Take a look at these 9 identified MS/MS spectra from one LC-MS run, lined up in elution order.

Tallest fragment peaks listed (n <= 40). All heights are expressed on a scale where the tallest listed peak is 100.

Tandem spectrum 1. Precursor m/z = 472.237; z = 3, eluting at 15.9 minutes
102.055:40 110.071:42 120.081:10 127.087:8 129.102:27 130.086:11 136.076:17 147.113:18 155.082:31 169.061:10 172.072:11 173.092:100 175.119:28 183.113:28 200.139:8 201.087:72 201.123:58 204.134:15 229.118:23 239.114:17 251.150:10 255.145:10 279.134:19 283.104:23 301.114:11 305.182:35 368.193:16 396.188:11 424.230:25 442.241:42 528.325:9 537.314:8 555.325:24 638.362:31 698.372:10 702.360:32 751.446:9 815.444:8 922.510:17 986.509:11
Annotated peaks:
102.055	imm. E
110.071	imm. H
129.102	y1-H2O
130.086	y1-NH3
147.113	y1
172.072	internal GN
173.092	a2
201.087	b2
201.123	internal EV-CO
204.134	y2
229.118	internal EV
239.114	internal HT
251.150	internal IH
283.104	internal EGN-H2O
301.114	internal EGN
305.182	y3
424.230	y4-H2O
442.241	y4
537.314	y5-H2O
555.325	y5
638.362	y6-CH4SO
702.360	y6
751.446	y7-CH4SO
815.444	y7
922.510	y9-CH4SO
986.509	y9
Rank 1: AEVEGNIM[+15.9949]IHTGK
Reliability: 99%
Order not shown by the fragments: A1-E2, V3-E4, G5-N6

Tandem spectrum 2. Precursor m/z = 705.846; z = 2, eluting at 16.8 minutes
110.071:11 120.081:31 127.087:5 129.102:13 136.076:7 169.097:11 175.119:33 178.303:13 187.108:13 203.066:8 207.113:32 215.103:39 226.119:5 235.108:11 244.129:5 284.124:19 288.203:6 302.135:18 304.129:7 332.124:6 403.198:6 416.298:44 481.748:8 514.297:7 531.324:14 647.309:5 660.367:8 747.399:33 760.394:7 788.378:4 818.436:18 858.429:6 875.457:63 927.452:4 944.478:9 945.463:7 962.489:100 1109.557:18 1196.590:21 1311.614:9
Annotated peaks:
120.081	imm. F
175.119	y1
187.108	a2
203.066	internal DS
207.113	internal SF-CO
215.103	b2
235.108	internal SF
244.129	internal DK
284.124	b3-H2O
288.203	y2
302.135	b3
416.298	y3
481.748	y9 2+
514.297	y4-NH3
531.324	y4
647.309	y12-H2O 2+
660.367	y5
747.399	y6
818.436	y7
858.429	y8-NH3
875.457	y8
944.478	y9-H2O
945.463	y9-NH3
962.489	y9
1109.557	y10
1196.590	y11
1311.614	y12
Rank 1: VDSFSGASEDKLR
Reliability: 99%
Order not shown by the fragments: none

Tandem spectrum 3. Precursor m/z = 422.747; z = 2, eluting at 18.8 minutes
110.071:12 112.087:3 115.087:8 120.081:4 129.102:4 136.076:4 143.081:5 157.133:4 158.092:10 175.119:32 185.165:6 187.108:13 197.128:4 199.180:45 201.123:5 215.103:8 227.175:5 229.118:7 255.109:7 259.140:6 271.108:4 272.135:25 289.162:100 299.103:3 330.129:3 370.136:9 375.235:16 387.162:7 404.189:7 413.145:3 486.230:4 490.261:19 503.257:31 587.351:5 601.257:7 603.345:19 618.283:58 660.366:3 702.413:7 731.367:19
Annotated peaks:
112.087	imm. R-NH3
158.092	y1-NH3
175.119	y1
587.351	y5
Rank 1: TGVVELAR
Reliability: 90%
Order not shown by the fragments: T1-V3, V4-A7

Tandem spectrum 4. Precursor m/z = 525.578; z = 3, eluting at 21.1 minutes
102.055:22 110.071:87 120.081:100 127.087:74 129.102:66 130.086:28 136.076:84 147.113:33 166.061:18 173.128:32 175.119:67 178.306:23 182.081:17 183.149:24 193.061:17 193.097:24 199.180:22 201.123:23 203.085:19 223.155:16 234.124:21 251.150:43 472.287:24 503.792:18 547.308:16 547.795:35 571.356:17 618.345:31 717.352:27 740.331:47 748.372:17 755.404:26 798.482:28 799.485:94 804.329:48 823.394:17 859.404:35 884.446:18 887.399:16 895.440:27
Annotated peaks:
102.055	imm. E
110.071	imm. H
129.102	y1-H2O
130.086	y1-NH3
147.113	y1
547.308	y5
547.795	y10 2+
618.345	y6
755.404	y7
884.446	y8
Rank 1: M[+15.9949]M[+15.9949]ADPLEHATGLEK
Reliability: 90%
Order not shown by the fragments: M1-D4, P5-L6, T10-E13

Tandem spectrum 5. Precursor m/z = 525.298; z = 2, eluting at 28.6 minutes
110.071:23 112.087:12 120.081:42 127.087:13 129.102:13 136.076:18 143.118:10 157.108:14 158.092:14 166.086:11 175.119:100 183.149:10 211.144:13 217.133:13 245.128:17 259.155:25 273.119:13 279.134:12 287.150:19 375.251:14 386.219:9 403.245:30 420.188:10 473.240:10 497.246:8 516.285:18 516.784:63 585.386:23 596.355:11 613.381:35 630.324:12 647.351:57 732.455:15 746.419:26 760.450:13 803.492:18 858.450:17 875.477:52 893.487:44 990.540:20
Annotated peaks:
112.087	imm. R-NH3
120.081	imm. F
157.108	y1-H2O
158.092	y1-NH3
175.119	y1
183.149	internal PL-CO
211.144	internal PL
273.119	y2-NH3
287.150	b2-NH3
375.251	a3
386.219	b3-NH3
403.245	b3
420.188	y3-NH3
473.240	internal PLFD
516.784	prec-NH3 2+
585.386	a5
596.355	b5-NH3
613.381	b5
630.324	y5-NH3
647.351	y5
732.455	a6
746.419	y6
760.450	b6
858.450	b7-NH3
875.477	b7
893.487	y7
Rank 1: RFVPLFDR
Reliability: 99%
Order not shown by the fragments: P4-L5

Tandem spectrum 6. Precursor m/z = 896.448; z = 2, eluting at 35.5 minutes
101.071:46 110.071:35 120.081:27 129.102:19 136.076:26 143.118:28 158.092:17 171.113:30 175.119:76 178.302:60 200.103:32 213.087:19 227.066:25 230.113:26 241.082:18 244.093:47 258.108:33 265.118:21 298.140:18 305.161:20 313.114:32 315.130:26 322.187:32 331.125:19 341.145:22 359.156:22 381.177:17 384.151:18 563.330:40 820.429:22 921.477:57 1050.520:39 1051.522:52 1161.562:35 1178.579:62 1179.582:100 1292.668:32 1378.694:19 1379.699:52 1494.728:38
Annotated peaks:
101.071	imm. Q
120.081	imm. F
143.118	a2
158.092	y1-NH3
171.113	b2
175.119	y1
305.161	y2-NH3
313.114	internal QDS-H2O
315.130	internal AQD
322.187	y2
331.125	internal QDS
341.145	internal QET-H2O
359.156	internal QET
563.330	y4
820.429	y6
921.477	y7
1050.520	y8
1161.562	y9-NH3
1178.579	y9
1378.694	y11
Rank 1: VAQDSIQETQEQIFR
Reliability: 99%
Order not shown by the fragments: V1-A2, Q3-D4, S5-I6, Q10-E11, Q12-I13

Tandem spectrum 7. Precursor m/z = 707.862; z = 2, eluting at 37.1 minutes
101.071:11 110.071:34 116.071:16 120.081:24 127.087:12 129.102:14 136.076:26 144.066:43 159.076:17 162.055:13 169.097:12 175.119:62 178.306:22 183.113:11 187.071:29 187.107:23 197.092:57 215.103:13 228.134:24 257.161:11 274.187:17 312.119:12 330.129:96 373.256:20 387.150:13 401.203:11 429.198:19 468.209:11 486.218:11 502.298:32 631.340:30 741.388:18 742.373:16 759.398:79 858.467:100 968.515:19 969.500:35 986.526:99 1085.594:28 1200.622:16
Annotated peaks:
101.071	imm. Q
116.071	a1
144.066	b1
159.076	internal AD-CO
175.119	y1
187.071	internal AD
187.107	a2
197.092	b2-H2O
215.103	b2
228.134	internal VQ
257.161	y2-NH3
274.187	y2
312.119	b3-H2O
330.129	b3
373.256	y3
387.150	internal QEE
401.203	a4
429.198	b4
486.218	internal VQEE
502.298	y4
631.340	y5
741.388	y6-H2O
742.373	y6-NH3
759.398	y6
858.467	y7
968.515	y8-H2O
969.500	y8-NH3
986.526	y8
1085.594	y9
1200.622	y10
Rank 1: [+42.0106]-TADVQVQEEVVR
Reliability: 99%
Order not shown by the fragments: none

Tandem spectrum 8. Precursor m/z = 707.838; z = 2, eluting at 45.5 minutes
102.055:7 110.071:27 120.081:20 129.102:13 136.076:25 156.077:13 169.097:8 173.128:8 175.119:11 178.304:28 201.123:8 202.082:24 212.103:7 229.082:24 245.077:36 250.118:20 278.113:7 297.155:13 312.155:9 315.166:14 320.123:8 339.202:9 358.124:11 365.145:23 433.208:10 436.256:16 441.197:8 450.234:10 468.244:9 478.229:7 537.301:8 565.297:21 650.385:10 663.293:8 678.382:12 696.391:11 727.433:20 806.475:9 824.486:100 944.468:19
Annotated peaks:
102.055	imm. E
129.102	y1-H2O
229.082	b2
358.124	b3
663.293	y6
944.468	y9
Rank 1: [+42.0106]-ADEIPALGTDENK
Reliability: 90%
Order not shown by the fragments: A1-D2, P5-L7, G8-K13

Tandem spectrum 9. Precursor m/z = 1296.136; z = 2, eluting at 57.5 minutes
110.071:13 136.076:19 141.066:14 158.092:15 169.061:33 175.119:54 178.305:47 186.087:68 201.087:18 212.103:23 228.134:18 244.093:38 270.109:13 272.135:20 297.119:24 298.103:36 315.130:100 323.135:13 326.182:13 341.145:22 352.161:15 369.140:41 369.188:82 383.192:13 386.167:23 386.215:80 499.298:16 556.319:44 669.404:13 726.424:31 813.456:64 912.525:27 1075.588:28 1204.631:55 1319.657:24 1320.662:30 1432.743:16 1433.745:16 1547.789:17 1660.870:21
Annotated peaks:
136.076	imm. Y
158.092	a2
169.061	b2-NH3
175.119	y1
186.087	b2
201.087	internal EA
212.103	internal PN
228.134	internal LN
244.093	internal NE
272.135	y2-NH3
297.119	b3-H2O
298.103	b3-NH3
315.130	b3
369.140	b4-NH3
369.188	y3-NH3
386.167	b4
386.215	y3
499.298	y4
556.319	y5
669.404	y6
726.424	y7
813.456	y8
912.525	y9
1075.588	y10
1204.631	y11
1319.657	y12
1320.662	y12 M+1
1432.743	y13
1433.745	y13 M+1
Rank 1: ANEALSSGSDLNLDEYVSGLGLPNR
Reliability: 99%
Order not shown by the fragments: A1-N2, L5-N12, P23-N24

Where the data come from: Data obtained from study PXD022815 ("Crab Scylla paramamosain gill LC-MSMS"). Sampled organism(s): Scylla paramamosain. Gill proteins extracted with 8 M urea and sonication, cleaned up, separated by SDS-PAGE in five fractions, in-gel trypsin digestion, fractions pooled; C18 nanoLC with 194 min gradient on Orbitrap Fusion Lumos, DDA HCD; MaxQuant LFQ. Digested with trypsin. Setup: Orbitrap Fusion Lumos, HCD.